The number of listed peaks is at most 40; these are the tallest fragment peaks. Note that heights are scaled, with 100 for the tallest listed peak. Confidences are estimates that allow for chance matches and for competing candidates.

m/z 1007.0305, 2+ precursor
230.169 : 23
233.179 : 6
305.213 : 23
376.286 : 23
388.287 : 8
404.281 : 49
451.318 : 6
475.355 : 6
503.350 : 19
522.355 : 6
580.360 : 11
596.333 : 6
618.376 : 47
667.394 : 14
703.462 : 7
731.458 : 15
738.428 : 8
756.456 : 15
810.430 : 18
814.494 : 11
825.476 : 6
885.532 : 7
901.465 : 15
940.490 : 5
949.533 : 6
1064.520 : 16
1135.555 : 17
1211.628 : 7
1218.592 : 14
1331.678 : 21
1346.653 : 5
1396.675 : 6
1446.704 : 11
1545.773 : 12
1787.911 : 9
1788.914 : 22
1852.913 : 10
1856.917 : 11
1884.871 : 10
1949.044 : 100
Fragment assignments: 580.360 y2 +K[TMTpro]E | 667.394 y3 +S | 738.428 y4 +A | 901.465 y5 +M[Dioxidation] | 1064.520 y6 +Y | 1135.555 y7 +A | 404.281 b1 +[TMTpro]-V | 503.350 b2 +V | 618.376 b3 +D | 731.458 b4 +L | 949.533 b6 +M[Oxidation]A | 1346.653 b9 +YM[Dioxidation]A | 1218.592 y8-CH4SO | 1331.678 y9-CH4SO | 1446.704 y10-CH4SO | 1545.773 y11-CH4SO | 814.494 b5-CH4SO | 885.532 b6-CH4SO | 1211.628 b8-CH4SO | 376.286 a1 | 475.355 a2 | 703.462 a4 | 305.213 whole tag
Rank 1: [TMTpro]-VVDLM[Oxidation]AYM[Dioxidation]ASK[TMTpro]E
Posterior probability: 0.90
Mods: a TMTpro tag on the N-terminus, oxidation on M5, dioxidation on M8 and a TMTpro tag on K11 | Formula: C75[13C]14H147N15[15N]4O28S2 | Theoretical neutral mass: 2012.0455 Da | Matched intensity: 57% | Backbone bonds with an ion: 10 of 11 | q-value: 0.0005 | Measured neutral mass: 2012.046 Da | Residues the ladder does not order: K11-E12

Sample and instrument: Species sampled: Mus musculus. Sample details: strain: C57BL/6J; genotype: wild type; mixed in run: ages 6, 15, 24 and 30 months. Enzyme: trypsin. Which instrument? Orbitrap Fusion Lumos.